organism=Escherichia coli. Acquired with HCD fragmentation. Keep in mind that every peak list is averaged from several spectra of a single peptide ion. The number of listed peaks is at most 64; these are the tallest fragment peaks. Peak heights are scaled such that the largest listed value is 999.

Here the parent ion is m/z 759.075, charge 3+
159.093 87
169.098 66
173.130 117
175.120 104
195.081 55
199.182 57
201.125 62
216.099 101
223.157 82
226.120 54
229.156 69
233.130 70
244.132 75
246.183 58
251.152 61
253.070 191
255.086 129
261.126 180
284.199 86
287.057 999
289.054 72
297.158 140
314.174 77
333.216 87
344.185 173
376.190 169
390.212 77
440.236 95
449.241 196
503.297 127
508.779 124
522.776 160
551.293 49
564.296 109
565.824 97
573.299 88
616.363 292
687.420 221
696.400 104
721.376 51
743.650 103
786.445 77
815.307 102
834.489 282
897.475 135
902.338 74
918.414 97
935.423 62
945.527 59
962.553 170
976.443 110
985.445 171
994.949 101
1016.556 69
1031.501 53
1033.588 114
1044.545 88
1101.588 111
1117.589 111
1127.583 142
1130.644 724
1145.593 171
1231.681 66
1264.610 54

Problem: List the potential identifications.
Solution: VRHFGVSNFTPAQFALLQSR
Probability: 0.99
Next best: nothing close

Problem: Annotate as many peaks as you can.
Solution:
mz,ion
169.098,internal PA
175.120,y1
216.099,internal QS
226.120,internal GVS-H2O
244.132,internal GVS
297.158,internal PAQ
390.212,y3
440.236,b8-H2O^2+
449.241,b8^2+
503.297,y4
508.779,y9-NH3^2+
522.776,b9^2+
564.296,b10-H2O^2+
565.824,y10^2+
573.299,b10^2+
687.420,y6
696.400,b6
721.376,b13^2+
834.489,y7
897.475,b8
945.527,y8-NH3
962.553,y8
1016.556,y9-NH3
1033.588,y9
1044.545,b9
1117.589,a10
1127.583,b10-H2O
1130.644,y10
1145.593,b10
1231.681,y11

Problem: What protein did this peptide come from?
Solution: Oxidoreductase YdhF (ydhF, P76187), residues 152 to 171.